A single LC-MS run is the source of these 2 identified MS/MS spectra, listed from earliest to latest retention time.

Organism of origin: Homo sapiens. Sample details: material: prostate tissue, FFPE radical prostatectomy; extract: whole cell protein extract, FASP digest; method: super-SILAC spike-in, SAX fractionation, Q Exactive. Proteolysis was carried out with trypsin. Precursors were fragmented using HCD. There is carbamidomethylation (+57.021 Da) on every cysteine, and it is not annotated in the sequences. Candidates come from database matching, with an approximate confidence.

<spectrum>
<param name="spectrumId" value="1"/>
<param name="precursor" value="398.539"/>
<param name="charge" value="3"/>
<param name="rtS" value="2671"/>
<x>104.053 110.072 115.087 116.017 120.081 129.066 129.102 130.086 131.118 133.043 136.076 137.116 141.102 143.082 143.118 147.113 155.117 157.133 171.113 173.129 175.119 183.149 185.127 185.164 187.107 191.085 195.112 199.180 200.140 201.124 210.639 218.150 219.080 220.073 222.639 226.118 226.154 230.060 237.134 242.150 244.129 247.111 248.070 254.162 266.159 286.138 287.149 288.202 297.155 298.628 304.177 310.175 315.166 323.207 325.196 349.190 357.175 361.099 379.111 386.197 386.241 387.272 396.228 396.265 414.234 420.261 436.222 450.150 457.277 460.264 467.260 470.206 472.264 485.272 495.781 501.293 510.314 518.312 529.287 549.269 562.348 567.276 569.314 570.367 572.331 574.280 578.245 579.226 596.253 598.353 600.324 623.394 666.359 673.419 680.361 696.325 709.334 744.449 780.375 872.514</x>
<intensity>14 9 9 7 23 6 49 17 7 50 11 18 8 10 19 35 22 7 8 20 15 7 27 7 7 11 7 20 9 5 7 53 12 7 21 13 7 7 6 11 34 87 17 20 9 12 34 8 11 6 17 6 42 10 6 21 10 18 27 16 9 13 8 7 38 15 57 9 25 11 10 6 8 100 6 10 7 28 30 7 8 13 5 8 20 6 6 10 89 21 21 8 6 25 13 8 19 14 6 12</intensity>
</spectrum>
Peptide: KDAVALCSMAK (secure, 99%)
Fragment matches:
y1	147.113
y2	218.150
y3	349.190
y4	436.222
y5	596.253
y5^2	298.628
y6	709.334
y7	780.375
b2	244.129
b3	315.166
b4	414.234
b5	485.272
b6	598.353
y1-18	129.102
y1-17	130.086
y2-18	200.140
y2-17	201.124
y5-18	578.245
y5-17	579.226
b2-18	226.118
b3-18	297.155
b4-18	396.228
b5-18	467.260
a4	386.241
a5	457.277
AVA internal	242.150
DAV internal	286.138
DAVA internal	357.175
CSM-18 internal	361.099
CSM internal	379.111
CSMA internal	450.150
Imm-M	104.053
Imm-C(cam)	133.043

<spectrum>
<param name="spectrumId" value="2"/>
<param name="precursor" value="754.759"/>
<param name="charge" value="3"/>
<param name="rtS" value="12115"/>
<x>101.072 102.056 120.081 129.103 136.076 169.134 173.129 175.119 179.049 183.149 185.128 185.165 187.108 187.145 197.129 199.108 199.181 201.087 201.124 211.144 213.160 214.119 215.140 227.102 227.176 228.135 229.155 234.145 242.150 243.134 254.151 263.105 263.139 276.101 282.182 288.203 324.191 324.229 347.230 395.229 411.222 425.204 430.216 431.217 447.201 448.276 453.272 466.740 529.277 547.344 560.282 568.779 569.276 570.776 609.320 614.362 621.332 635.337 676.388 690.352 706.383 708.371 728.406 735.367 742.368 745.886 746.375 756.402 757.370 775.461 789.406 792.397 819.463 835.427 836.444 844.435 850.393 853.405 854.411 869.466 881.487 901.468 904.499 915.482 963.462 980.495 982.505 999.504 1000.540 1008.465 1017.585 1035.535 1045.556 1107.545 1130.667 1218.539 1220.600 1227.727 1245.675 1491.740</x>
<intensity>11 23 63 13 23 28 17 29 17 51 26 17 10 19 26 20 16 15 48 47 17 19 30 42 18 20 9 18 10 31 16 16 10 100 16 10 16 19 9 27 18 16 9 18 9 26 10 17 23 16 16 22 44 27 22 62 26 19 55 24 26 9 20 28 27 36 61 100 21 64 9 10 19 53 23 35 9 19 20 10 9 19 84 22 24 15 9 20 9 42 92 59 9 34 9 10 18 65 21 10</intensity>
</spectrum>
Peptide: LSPEPTPLAEPILEVEVTLSK (secure, 99%)
Fragment matches:
y2	234.145
y3	347.230
y4	448.276
y5	547.344
y6	676.388
y7	775.461
y8	904.499
y9	1017.585
y10	1130.667
y11	1227.727
y11^2	614.362
b2	201.124
b10	1035.535
b12	1245.675
y1-18	129.103
a2	173.129
PLA internal	282.182
PIL internal	324.229
PLAE internal	411.222
PEPT internal	425.204
EPIL internal	453.272
PEPTPL internal	635.337
Imm-E	102.056